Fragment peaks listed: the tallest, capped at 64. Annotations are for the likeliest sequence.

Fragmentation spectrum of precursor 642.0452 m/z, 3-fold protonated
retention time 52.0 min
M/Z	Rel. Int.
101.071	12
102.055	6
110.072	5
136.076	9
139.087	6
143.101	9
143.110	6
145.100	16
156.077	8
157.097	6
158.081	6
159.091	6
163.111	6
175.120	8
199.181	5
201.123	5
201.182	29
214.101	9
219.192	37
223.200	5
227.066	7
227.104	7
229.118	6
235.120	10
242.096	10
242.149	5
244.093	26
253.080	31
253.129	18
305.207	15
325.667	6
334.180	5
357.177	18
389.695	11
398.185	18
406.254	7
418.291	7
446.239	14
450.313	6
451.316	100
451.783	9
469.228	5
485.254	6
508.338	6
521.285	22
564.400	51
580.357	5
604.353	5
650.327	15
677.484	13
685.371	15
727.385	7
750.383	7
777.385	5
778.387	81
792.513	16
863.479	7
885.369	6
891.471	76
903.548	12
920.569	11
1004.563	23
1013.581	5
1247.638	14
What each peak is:
| m/z | ion |
|---|---|
| 101.071 | immonium Q |
| 102.055 | immonium E |
| 201.123 | internal DL-CO |
| 229.118 | internal DL |
| 242.149 | internal QL |
| 244.093 | internal QD |
| 357.177 | internal IQD |
| 451.316 | y1+ |
| 451.783 | y5-H2O++ |
| 521.285 | b2+ |
| 564.400 | y2+ |
| 650.327 | b3+ |
| 677.484 | y3+ |
| 778.387 | b4+ |
| 792.513 | y4+ |
| 863.479 | a5+ |
| 891.471 | b5+ |
| 903.548 | y5-NH3+ |
| 920.569 | y5+ |
| 1004.563 | b6+ |
| 1247.638 | b8+ |
Hits:
  (+304.21)-TDEQLIQDLIK(+304.21), probability 99%
Mods: an iTRAQ 8-plex tag on the N-terminus and an iTRAQ 8-plex tag on K11
Chemical formula: C71[13C]14H146N20[15N]2O27
Intensity explained: 56%
Protein: Pseudouridylate synthase RPUSD2 (C7M84_007097, A0A3R7QQ57)
Precursor neutral mass: 1923.114 Da

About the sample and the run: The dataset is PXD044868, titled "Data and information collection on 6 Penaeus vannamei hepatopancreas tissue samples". Origin (species): Penaeus vannamei. Sample details: material: hepatopancreas; treatment: white spot syndrome virus infection; time: 12 h post infection. Proteins were subjected to digestion with trypsin. Instrument for these spectra: Q Exactive HF.